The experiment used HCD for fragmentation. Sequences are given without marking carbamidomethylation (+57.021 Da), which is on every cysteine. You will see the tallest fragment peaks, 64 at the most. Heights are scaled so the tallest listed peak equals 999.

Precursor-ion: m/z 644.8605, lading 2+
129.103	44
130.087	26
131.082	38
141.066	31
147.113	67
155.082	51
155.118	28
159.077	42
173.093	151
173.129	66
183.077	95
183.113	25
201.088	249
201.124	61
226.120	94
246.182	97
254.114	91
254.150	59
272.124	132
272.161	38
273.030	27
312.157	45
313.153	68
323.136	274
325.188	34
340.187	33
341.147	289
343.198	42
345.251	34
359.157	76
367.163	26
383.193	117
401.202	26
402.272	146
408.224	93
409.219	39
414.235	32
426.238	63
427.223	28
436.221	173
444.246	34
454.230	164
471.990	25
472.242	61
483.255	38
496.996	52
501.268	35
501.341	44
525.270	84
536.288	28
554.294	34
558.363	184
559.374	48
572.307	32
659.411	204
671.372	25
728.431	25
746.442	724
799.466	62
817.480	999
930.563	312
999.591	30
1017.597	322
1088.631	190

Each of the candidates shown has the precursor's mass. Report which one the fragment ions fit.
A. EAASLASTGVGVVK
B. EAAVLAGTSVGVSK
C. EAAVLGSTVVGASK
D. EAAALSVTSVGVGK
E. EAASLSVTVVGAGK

The answer is A.

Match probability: 99%
Annotation:
817.480	y9
746.442	y8
1017.597	y11
930.563	y10
341.147	b4-H2O
201.088	b2
659.411	y7
1088.631	y12
558.363	y6
454.230	b5-H2O
173.093	a2
402.272	y4
272.124	b3
246.182	y2
183.077	b2-H2O
254.114	b3-H2O
525.270	b6-H2O
359.157	b4
147.113	y1
173.129	internal SL-CO
799.466	y9-H2O
201.124	internal SL
472.242	b5
254.150	internal ASL-H2O
501.341	y5
129.103	y1-H2O
159.077	internal AS
343.198	internal AASL
131.082	internal AS-CO
272.161	internal ASL
345.251	y3
444.246	a5
141.066	internal AS-H2O
999.591	y11-H2O
130.087	y1-NH3
728.431	y8-H2O
183.113	internal SL-H2O